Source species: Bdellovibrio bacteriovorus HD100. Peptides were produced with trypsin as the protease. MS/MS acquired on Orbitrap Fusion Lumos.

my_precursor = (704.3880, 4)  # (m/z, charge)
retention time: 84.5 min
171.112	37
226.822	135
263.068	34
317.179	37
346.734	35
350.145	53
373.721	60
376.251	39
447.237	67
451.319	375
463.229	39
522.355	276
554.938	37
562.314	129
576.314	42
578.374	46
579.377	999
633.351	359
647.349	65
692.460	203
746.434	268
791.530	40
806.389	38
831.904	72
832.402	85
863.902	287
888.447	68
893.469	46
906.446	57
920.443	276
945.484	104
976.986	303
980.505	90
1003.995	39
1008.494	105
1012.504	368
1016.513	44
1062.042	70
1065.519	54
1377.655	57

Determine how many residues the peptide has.
Length: 22 residues.

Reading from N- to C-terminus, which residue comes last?
It is lysine (K).

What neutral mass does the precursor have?
Evaluating 4 × (m/z − 1.00728) gives 2813.523 Da.

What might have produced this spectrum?
[TMTpro]-AGEALM[Oxidation]DGPTNPHDILAVLGAK[TMTpro] (confidence 99%)

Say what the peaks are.
m/z 171.112: internal-AV
m/z 263.068: internal-M[Oxidation]D
m/z 346.734: y4^2
m/z 350.145: internal-PHD
m/z 376.251: b1
m/z 451.319: y1
m/z 463.229: internal-PHDI
m/z 522.355: y2
m/z 562.314: b3
m/z 576.314: internal-PHDIL
m/z 579.377: y3
m/z 633.351: b4
m/z 647.349: internal-PHDILA
m/z 692.460: y4
m/z 746.434: b5
m/z 791.530: y5
m/z 806.389: b13^2
m/z 863.902: b14^2
m/z 893.469: b6
m/z 920.443: b15^2
m/z 976.986: b16^2
m/z 980.505: a7
m/z 1003.995: b17-17^2
m/z 1008.494: b7
m/z 1012.504: b17^2
m/z 1062.042: b18^2
m/z 1065.519: b8
m/z 1377.655: b11

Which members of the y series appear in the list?
y1, y2, y3, y4 and y5.

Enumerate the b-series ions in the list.
b1, b3, b4, b5, b6, b7, b8, b11, b13, b14, b15, b16, b17 and b18.

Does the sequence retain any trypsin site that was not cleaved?
None.

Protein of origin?
DNA-directed RNA polymerase subunit beta' (rpoC, Q6MJ10), residues 1186 to 1207.